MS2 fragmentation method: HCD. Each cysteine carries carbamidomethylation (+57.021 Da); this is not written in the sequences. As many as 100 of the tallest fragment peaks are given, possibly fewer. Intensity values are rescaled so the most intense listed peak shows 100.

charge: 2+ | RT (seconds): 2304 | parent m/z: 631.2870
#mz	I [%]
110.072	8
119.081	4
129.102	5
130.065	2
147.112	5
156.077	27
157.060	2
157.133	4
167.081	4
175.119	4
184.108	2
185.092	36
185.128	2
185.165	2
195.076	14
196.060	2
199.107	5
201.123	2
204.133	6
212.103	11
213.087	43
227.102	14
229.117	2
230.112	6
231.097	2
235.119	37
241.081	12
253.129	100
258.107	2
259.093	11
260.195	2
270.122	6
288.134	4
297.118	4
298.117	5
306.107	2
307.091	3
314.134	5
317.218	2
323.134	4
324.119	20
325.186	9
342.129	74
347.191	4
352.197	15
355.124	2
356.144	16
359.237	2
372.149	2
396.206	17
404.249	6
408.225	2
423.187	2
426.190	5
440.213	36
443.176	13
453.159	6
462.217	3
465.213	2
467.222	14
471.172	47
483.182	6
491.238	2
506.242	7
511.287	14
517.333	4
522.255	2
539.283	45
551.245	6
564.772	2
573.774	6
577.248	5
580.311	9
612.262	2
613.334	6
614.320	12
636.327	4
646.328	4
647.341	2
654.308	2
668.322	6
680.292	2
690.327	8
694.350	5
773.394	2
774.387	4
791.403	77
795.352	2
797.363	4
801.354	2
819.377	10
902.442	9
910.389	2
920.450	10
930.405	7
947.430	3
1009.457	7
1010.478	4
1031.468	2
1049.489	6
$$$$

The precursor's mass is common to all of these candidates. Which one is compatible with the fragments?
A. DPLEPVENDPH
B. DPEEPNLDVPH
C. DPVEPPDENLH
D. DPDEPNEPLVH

Candidate B. b and y ions with a match: 6 for A, 15 for B, 4 for C and 4 for D.

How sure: 99%
Labelled peaks:
mz,ion
110.07,imm. H
156.08,y1
184.11,internal PN-CO
185.09,a2
195.08,b2-H2O
199.11,internal PE-CO
201.12,internal LD-CO
212.10,internal PN
213.09,b2
227.10,internal PE
229.12,internal LD
231.10,internal EE-CO
235.12,y2-H2O
241.08,internal EE-H2O
253.13,y2
259.09,internal EE
314.13,a3
324.12,b3-H2O
325.19,internal PNL
342.13,b3
352.20,y3
356.14,internal PEE
396.21,y7++
440.21,internal PNLD
443.18,a4
453.16,b4-H2O
467.22,y4
471.17,b4
539.28,internal PNLDV
564.77,y10-H2O++
573.77,y10++
580.31,y5
694.35,y6
773.39,y7-H2O
791.40,y7
795.35,b7
902.44,y8-H2O
920.45,y8
1049.49,y9